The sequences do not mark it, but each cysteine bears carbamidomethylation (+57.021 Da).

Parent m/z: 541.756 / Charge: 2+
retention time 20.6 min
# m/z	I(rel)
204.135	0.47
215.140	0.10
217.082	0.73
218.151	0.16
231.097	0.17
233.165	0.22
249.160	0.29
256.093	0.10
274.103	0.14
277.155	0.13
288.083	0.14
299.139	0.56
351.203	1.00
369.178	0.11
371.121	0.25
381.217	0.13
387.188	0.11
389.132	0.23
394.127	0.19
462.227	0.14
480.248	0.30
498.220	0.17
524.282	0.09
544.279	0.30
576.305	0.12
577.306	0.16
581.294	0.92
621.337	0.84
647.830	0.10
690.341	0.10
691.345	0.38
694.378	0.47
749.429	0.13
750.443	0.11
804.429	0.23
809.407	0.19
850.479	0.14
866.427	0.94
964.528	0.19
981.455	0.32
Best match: TDGDITEFGK
Probability: 0.99
Modifications: none | Bonds covered: 8 of 9 | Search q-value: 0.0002 | Residues the ladder does not order: G9-K10
Fragment ions: 204.135 is y(2); 215.140 is int(IT); 217.082 is b(2); 231.097 is int(TE); 256.093 is b(3)-H2O; 274.103 is b(3); 288.083 is int(DGD); 351.203 is y(3); 371.121 is b(4)-H2O; 387.188 is int(GDIT); 389.132 is b(4); 480.248 is y(4); 581.294 is y(5); 694.378 is y(6); 809.407 is y(7); 866.427 is y(8); 981.455 is y(9)
Probably co-isolated: YYDDVNTKPTTFR [z=3] - 524.282 is y(4); 621.337 is y(5); 749.429 is y(6); 850.479 is y(7); 964.528 is y(8)

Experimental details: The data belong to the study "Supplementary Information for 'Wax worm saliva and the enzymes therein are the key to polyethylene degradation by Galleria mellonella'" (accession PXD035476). The sample originates from Galleria mellonella. Conditions of this sample: material: saliva; time: larva; medium: beeswax. The digestion used trypsin. Instrument | Q Exactive HF.